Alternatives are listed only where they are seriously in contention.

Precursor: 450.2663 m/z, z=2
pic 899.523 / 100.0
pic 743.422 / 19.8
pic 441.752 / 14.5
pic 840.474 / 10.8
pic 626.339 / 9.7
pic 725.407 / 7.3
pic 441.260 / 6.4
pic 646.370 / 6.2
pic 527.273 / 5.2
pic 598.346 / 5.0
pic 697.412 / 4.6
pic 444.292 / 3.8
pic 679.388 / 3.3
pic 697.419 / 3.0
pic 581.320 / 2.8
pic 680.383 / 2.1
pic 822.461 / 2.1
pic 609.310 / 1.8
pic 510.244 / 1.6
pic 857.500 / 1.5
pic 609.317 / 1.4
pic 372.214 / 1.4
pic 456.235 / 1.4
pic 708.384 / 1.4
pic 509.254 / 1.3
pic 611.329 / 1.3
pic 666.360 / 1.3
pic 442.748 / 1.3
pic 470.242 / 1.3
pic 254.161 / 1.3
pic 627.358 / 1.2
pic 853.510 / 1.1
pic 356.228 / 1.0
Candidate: RPW[Oxidation]AVVR, 90%
Chemical formula: C41H66N14O9
Theoretical neutral mass: 898.5137 Da
Error: +4.8 ppm
Matched intensity: 85%
Protein: Capsid and scaffold protein (A0A6M4B771)
Residues: 372-378
Precursor neutral mass: 898.518 Da
Stretches of unproven order: none
Fragment annotation:
pic 899.523 / 100.0 <p>
pic 743.422 / 19.8 <y6>
pic 441.752 / 14.5 <p-17^2>
pic 840.474 / 10.8 <unknown>
pic 626.339 / 9.7 <b5>
pic 725.407 / 7.3 <b6>
pic 441.260 / 6.4 <p-18^2>
pic 646.370 / 6.2 <y5>
pic 527.273 / 5.2 <b4>
pic 598.346 / 5.0 <a5>
pic 697.412 / 4.6 <a6>
pic 444.292 / 3.8 <y4>
pic 679.388 / 3.3 <unknown>
pic 697.419 / 3.0 <unknown>
pic 581.320 / 2.8 <unknown>
pic 680.383 / 2.1 <unknown>
pic 822.461 / 2.1 <unknown>
pic 609.310 / 1.8 <unknown>
pic 510.244 / 1.6 <b4-17>
pic 857.500 / 1.5 <unknown>
pic 609.317 / 1.4 <b5-17>
pic 372.214 / 1.4 <y6^2>
pic 456.235 / 1.4 <b3>
pic 708.384 / 1.4 <b6-17>
pic 509.254 / 1.3 <b4-18>
pic 611.329 / 1.3 <unknown>
pic 666.360 / 1.3 <unknown>
pic 442.748 / 1.3 <unknown>
pic 470.242 / 1.3 <internal PW[Oxidation]AV>
pic 254.161 / 1.3 <b2>
pic 627.358 / 1.2 <unknown>
pic 853.510 / 1.1 <unknown>
pic 356.228 / 1.0 <y3-17>

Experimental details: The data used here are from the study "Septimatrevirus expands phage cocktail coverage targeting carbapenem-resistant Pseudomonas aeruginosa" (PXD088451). Enzyme used for proteolysis: trypsin. Run on timsTOF HT.